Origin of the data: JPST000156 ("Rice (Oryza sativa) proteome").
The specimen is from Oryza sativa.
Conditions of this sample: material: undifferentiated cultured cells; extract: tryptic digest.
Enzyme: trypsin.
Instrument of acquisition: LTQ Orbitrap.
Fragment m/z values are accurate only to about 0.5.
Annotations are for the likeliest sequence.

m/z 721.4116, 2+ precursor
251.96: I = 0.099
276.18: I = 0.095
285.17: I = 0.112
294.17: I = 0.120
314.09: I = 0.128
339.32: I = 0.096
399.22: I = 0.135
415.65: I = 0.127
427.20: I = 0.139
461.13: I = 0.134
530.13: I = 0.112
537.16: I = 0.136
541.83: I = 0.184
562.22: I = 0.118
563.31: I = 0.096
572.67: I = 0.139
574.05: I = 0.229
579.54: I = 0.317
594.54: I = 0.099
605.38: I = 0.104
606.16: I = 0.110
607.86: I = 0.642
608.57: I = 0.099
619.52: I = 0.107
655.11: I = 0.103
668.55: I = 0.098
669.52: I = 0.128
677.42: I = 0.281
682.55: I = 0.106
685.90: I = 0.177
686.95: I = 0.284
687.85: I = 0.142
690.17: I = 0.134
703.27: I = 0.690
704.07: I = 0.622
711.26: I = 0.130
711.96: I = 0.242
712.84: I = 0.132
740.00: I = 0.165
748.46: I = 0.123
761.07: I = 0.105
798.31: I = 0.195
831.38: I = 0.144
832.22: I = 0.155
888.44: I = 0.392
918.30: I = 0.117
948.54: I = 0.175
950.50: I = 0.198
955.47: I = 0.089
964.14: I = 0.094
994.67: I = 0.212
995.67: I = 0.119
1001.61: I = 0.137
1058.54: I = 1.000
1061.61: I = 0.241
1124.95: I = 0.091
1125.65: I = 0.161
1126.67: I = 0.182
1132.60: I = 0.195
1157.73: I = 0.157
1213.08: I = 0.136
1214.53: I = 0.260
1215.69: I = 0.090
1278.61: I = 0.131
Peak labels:
1058.54,y_10
607.86,y_12^2
888.44,y_8
579.54,y_11^2
677.42,y_6-NH3
1214.53,y_12
1061.61,b_11
1132.60,b_12
948.54,b_10
1157.73,y_11
831.38,y_7
1001.61,y_9
537.16,b_6-NH3
1278.61,b_13-NH3
748.46,b_8
285.17,b_3
1215.69,y_12 iso1
Proposed peptides:
#1 NLGVGLGHSLLAYK, very high
Modifications: none
Cleavages seen: 10 of 13
Measured neutral mass: 1440.809 Da